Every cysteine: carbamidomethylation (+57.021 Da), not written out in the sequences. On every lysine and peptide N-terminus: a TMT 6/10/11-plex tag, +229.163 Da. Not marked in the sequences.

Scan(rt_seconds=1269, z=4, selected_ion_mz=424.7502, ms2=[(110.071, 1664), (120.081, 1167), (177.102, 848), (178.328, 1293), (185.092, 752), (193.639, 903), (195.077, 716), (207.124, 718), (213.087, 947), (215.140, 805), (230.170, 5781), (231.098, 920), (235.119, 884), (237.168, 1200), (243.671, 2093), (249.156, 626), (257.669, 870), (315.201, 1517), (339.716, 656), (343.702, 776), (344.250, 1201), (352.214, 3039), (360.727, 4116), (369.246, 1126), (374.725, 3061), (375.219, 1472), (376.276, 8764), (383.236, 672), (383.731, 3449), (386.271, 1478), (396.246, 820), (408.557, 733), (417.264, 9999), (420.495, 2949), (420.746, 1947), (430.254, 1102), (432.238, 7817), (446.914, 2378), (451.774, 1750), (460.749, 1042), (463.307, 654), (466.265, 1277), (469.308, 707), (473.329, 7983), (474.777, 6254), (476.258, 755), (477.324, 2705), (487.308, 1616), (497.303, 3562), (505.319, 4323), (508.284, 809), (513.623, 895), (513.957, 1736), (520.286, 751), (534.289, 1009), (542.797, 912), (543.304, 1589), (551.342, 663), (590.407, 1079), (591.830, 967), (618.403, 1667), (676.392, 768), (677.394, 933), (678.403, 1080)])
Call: RQPHN[Deamidated]GFRPK
Probability: 99%
Modifications: deamidation on N5 | Elemental formula: C70[13C]8H124N22[15N]2O18 | Organism: Homo sapiens | Neutral mass: 1694.972 Da | Stretches of unproven order: none
Peaks accounted for: immonium H (110.071) | immonium F (120.081) | b1²⁺ (193.639) | internal PH-CO (207.124) | intact tag (230.170) | internal PH (235.119) | y2²⁺ (237.168) | b2-NH3²⁺ (249.156) | b2²⁺ (257.669) | b4²⁺ (374.725) | y1 (376.276) | b1 (386.271) | b8³⁺ (408.557) | y5²⁺ (417.264) | prec-NH3⁴⁺ (420.495) | prec-NH3⁴⁺ isotope (420.746) | b5²⁺ (432.238) | b6²⁺ (460.749) | y6-NH3²⁺ (466.265) | y2 (473.329) | y6²⁺ (474.777) | b2-NH3 (497.303) | b7²⁺ (534.289) | y7²⁺ (543.304) | y8²⁺ (591.830)

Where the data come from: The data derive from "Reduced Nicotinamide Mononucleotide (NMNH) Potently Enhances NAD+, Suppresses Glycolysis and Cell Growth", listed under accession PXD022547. The sample is from Homo sapiens. Conditions of this sample: material: cultured cells. The digestion used trypsin. Fragmentation by HCD; spectra measured on Orbitrap Fusion Lumos.